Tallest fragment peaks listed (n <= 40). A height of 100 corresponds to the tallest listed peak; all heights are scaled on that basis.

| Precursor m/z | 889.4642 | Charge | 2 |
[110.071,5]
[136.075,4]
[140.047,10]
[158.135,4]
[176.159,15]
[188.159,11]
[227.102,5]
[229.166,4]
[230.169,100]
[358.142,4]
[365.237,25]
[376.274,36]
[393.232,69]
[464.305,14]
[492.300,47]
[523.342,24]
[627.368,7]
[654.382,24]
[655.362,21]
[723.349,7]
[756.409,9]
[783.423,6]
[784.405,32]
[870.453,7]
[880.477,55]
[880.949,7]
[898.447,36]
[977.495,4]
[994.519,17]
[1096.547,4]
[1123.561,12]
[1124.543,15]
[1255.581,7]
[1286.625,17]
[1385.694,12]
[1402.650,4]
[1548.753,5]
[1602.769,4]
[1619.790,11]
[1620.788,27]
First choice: [+229.1629]-YVYENPEMFK[+229.1629] (almost certain, 99%)
Elemental formula: C78[13C]8H126N14[15N]2O22S
Theoretical neutral mass: 1776.9162 Da
Share of listed intensity explained: 86%
Cleavages seen: 9 of 9
Protein: SEC7 domain-containing protein (NEMVEDRAFT_v1g102625, A7S350)
Location: 1334-1343
Measured neutral mass: 1776.914 Da
Fragment ions: 376.27 y(1) | 523.34 y(2) | 654.38 y(3) | 783.42 y(4) | 880.48 y(5) | 994.52 y(6) | 1123.56 y(7) | 1286.63 y(8) | 1385.69 y(9) | 393.23 b(1) | 492.30 b(2) | 655.36 b(3) | 784.41 b(4) | 898.45 b(5) | 1124.54 b(7) | 1255.58 b(8) | 1402.65 b(9) | 977.50 b(6)-18 | 365.24 a(1) | 464.31 a(2) | 627.37 a(3) | 756.41 a(4) | 870.45 a(5) | 1096.55 a(7) | 880.95 prec-17^2 | 227.10 int. PE | 358.14 int. PEM | 136.08 immonium Y | 230.17 cleaved tag

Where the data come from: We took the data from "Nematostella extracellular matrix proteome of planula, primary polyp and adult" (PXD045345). Species sampled: Nematostella vectensis. Sample details: material: decellularized mesoglea (extracellular matrix). The proteins underwent trypsin digestion. MS instrument: Q Exactive.